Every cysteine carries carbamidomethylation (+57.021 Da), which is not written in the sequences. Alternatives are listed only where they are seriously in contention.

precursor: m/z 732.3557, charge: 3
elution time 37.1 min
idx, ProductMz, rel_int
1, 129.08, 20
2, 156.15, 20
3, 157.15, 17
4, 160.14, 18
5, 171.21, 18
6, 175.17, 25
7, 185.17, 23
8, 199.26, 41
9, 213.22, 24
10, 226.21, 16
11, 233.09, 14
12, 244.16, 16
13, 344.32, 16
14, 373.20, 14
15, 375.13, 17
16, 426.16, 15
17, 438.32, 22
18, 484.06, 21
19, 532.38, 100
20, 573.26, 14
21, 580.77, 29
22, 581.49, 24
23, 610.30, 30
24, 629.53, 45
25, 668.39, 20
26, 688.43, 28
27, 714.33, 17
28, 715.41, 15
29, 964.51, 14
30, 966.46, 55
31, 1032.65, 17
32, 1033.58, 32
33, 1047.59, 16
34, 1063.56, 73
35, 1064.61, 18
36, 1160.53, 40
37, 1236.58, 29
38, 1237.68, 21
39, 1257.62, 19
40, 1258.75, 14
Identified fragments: 175.17 (y1+), 610.30 (y5+), 966.46 (y9+), 1063.56 (y10+), 532.38 (y10++), 1160.53 (y11+), 580.77 (y11++), 1257.62 (y12+), 629.53 (y12++), 1032.65 (y20++), 233.09 (b2+), 714.33 (b14++), 426.16 (b8++ or y8-H2O++), 1064.61 (y10+ iso1), 1258.75 (y12+ iso1)
Candidate: MTPTSSFVSPPPPTASPHSNR [90%]
PTMs: none
Molecular formula: C95H147N27O31S
Calculated mass: 2194.0477 Da
Matched intensity: 50%
Bonds covered: 9 of 20
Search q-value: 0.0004
Protein match: Interferon regulatory factor 2-binding protein 2 (IRF2BP2, Q7Z5L9)
Residues: 391-411
Protein's organism: Homo sapiens
Order taken from the database: P3-S9, P13-T14, A15-S16, P17-N20

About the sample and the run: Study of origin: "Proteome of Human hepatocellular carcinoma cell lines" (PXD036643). The biological material was derived from Homo sapiens. Cells lysed in T-PER with sonication, FASP trypsin digestion, high-pH reversed-phase tip fractionation into six fractions; nanoLC C18 80-min gradient on Orbitrap Fusion Lumos, DDA with HCD and ion-trap MS2. Proteolytic enzyme: trypsin. Ion dissociation was performed by HCD. Fragment masses are of low resolution, good to about 0.5 m/z.